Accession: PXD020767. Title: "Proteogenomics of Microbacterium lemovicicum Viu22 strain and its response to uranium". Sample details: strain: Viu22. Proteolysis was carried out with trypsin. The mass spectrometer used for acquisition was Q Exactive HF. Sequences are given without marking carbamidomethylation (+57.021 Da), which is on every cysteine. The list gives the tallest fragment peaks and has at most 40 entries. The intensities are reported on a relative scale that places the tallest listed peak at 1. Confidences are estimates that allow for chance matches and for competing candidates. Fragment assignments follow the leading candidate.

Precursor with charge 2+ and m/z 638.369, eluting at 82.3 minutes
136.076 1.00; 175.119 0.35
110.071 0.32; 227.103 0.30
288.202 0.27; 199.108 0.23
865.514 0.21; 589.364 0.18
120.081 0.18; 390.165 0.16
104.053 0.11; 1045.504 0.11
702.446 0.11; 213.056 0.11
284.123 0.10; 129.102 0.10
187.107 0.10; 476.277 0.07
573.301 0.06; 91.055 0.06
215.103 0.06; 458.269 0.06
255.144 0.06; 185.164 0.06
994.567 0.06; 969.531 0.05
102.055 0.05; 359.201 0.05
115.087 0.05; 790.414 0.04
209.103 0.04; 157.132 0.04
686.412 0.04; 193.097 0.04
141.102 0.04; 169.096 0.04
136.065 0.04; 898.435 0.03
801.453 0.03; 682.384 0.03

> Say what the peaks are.
| m/z | ion |
|---|---|
| 175.12 | y1 |
| 476.28 | y4 |
| 589.36 | y5 |
| 702.45 | y6 |
| 865.51 | y7 |
| 994.57 | y8 |
| 458.27 | y4-H2O |
| 157.13 | a2 |
| 141.10 | internal AP-CO |
| 169.10 | internal AP |
| 199.11 | internal PE-CO |
| 227.10 | internal PE |
| 390.17 | internal PEY |
| 102.06 | imm E |
| 136.08 | imm Y |

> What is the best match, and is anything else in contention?
LAPEYLLTVTR
Confidence: 99%

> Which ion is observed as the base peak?
m/z 136.076 is due to imm Y, that is, the immonium ion of tyrosine.

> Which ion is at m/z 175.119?
The ion y1 gives the peak at m/z 175.119; it corresponds to the last residue (R), charge 1+.

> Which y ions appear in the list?
y1, y4, y5, y6, y7 and y8.

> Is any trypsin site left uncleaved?
No, none.